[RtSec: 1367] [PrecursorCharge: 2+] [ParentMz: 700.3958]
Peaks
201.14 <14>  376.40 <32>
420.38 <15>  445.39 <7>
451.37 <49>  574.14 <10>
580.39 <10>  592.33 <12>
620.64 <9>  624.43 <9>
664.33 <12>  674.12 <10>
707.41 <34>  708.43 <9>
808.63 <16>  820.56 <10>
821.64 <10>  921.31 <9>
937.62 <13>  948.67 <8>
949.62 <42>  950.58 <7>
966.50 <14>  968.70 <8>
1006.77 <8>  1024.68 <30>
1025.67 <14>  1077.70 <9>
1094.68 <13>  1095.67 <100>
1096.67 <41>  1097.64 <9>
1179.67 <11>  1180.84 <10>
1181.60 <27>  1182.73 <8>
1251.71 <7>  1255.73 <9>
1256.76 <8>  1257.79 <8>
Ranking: {"(itraq8)-ASEDLEK(itraq8)": 0.50, "(itraq8)-ASEDIEK(itraq8)": 0.50}
Precursor neutral mass: 1398.777 Da
Assignments (best match): b1 = 376.40, b2-18 = 445.39, y1 = 451.37, y2 = 580.39, b3 = 592.33, b4 = 707.41, b4 isotope = 708.43, y4 = 808.63, b5 = 820.56, y5 = 937.62, b6 = 949.62, b6 isotope = 950.58, y6-18 = 1006.77, y6 = 1024.68, y6 isotope = 1025.67

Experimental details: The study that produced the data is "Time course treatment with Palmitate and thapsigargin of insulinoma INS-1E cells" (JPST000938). Organism of origin: Rattus rattus. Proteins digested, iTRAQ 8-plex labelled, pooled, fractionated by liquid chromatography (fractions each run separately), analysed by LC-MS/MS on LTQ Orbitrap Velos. Sample details: material: INS-1E insulinoma cells; strain: INS-1E. Cleaved with trypsin. The mass spectrometer used was LTQ Orbitrap Velos, with CID as the fragmentation method. Fragment m/z values are accurate only to about 0.5.